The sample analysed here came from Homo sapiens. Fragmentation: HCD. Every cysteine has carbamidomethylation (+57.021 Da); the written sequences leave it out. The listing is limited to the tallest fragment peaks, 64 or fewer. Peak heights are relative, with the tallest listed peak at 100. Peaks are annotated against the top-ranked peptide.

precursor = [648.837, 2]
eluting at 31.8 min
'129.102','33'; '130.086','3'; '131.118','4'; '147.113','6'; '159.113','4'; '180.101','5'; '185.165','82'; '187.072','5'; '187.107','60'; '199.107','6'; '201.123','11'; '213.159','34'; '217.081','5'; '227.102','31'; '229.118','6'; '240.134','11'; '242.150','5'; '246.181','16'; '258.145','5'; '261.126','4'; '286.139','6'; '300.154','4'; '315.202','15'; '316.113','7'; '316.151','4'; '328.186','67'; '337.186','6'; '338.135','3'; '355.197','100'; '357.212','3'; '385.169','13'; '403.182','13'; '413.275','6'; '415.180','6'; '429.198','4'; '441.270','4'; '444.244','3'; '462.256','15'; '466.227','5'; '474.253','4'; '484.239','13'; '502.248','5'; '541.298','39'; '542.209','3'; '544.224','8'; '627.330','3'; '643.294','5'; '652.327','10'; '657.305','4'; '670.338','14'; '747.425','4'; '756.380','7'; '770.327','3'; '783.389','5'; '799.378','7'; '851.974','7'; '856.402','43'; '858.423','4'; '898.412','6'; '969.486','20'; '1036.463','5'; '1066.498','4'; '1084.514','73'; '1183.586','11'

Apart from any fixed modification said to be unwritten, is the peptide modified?
No, none to report.

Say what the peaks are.
* 187.107 = y2
* 315.202 = y3
* 444.244 = y4
* 541.298 = y5
* 670.338 = y6
* 799.378 = y7
* 856.402 = y8
* 969.486 = y9
* 1084.514 = y10
* 1183.586 = y11
* 213.159 = b2
* 328.186 = b3
* 441.270 = b4
* 627.330 = b6
* 756.380 = b7
* 652.327 = y6-H2O
* 1066.498 = y10-H2O
* 185.165 = a2
* 413.275 = a4
* 187.072 = internal GE
* 199.107 = internal EP-CO
* 201.123 = internal DL-CO
* 227.102 = internal EP
* 229.118 = internal DL
* 240.134 = internal EK-H2O
* 258.145 = internal EK
* 286.139 = internal DLG
* 300.154 = internal LGE
* 316.113 = internal GEE
* 337.186 = internal PEK-H2O
* 355.197 = internal PEK
* 415.180 = internal DLGE
* 429.198 = internal LGEE
* 484.239 = internal EPEK

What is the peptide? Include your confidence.
IVDLGEEPEKPA 0.99

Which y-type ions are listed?
y2, y3, y4, y5, y6, y7, y8, y9, y10 and y11.

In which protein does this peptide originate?
Tripartite motif-containing protein 16-like protein (TRIM16L, Q309B1), residues 329 to 340 (not unique: other genes encoding it, 1).